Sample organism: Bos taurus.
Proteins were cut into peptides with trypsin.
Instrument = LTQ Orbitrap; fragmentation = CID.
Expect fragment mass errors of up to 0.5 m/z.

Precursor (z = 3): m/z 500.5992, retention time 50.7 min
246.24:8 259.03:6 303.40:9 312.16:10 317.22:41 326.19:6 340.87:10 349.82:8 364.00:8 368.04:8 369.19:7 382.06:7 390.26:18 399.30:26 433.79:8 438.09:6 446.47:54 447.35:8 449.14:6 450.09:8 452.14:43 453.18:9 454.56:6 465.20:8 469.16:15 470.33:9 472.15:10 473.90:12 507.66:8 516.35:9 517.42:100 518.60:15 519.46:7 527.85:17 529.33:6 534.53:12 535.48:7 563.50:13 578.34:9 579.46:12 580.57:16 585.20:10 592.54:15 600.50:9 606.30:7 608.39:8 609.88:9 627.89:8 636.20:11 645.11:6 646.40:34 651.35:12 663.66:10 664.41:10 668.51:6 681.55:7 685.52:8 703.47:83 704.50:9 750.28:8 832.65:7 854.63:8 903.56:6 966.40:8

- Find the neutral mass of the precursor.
  Neutral mass = 3 × (m/z − 1.00728) = 1498.776 Da.

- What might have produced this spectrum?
  QKIVQAEGEAEAAR, very high, 99%

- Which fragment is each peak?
  246.24	y2
317.22	y3
446.47	y4
517.42	y5
646.40	y6
703.47	y7
832.65	y8
903.56	y9
452.14	y9++
516.35	y10++
668.51	b6
399.30	b7++
854.63	b8
527.85	b10++
592.54	b11++
627.89	b12++
663.66	b13++
579.46	b5-H2O
447.35	y4 isotope
518.60	y5 isotope
704.50	y7 isotope

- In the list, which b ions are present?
  b6, b7, b8, b10, b11, b12 and b13.